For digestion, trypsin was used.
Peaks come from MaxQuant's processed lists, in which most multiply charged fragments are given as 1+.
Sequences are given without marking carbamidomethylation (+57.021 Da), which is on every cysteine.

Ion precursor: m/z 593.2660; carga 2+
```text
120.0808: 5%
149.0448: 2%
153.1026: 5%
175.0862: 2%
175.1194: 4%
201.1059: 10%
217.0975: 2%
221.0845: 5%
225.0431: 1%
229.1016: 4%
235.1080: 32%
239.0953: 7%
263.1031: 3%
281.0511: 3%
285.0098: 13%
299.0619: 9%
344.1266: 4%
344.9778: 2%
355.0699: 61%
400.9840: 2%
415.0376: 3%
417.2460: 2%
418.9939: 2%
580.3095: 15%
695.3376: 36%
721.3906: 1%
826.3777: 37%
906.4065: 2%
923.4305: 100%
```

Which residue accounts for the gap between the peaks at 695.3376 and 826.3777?
The two peaks differ by 131.0401; this matches methionine (M), residue mass 131.0405.

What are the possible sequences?
DFPMDYLER [0.99]

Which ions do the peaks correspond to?
immonium F 120.0808 | y1 175.1194 | internal PM-CO 201.1059 | internal PM 229.1016 | a2 235.1080 | b2 263.1031 | internal PMD 344.1266 | y3 417.2460 | y4 580.3095 | y5 695.3376 | y6 826.3777 | y7-NH3 906.4065 | y7 923.4305

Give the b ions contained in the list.
b2.

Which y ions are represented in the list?
y1, y3, y4, y5, y6 and y7.